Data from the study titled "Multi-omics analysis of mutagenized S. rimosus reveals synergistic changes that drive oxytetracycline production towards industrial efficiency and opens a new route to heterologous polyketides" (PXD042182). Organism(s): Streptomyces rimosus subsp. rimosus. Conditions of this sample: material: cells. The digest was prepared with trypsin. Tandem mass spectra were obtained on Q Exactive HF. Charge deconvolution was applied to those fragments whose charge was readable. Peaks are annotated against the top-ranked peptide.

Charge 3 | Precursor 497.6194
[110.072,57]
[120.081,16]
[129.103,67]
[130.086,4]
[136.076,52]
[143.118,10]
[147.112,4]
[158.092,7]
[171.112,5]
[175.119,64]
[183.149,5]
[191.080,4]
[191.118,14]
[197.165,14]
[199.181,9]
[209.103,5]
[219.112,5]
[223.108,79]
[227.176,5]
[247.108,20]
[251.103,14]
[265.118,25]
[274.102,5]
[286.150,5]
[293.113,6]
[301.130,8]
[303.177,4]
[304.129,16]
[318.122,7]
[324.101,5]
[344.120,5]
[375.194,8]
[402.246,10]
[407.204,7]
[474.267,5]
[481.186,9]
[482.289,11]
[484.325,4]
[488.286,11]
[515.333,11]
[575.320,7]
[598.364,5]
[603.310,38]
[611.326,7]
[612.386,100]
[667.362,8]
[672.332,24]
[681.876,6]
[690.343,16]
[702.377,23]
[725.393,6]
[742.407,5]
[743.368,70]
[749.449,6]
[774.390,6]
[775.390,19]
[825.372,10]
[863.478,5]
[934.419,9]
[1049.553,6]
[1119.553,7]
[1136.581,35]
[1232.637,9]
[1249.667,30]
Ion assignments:
y1 +R: 175.119
y2 +Q: 303.177
y3 +V: 402.246
y4 +L: 515.333
y5 +P: 612.386
y6 +H: 749.449
y7 +N: 863.478
y9 +DA: 1049.553
y10 +S: 1136.581
y11 +L: 1249.667
y12(2+) +I: 681.876
b7: 742.407
y1-NH3: 158.092
y2-NH3: 286.150
y10-NH3: 1119.553
y11-NH3: 1232.637
b7-NH3: 725.393
SDA internal: 274.102
H immonium: 110.072
Assignment: KILSDANHPLVQR (secure)
Mods: none
Precursor mass error: -0.1 ppm
Intensity explained: 35%
Cleavages seen: 11 of 12
Source protein: Succinate--CoA ligase [ADP-forming] subunit beta (sucC, A0ABY3Z1Y8)
Protein positions: 362-374
Residues the ladder does not order: D5-A6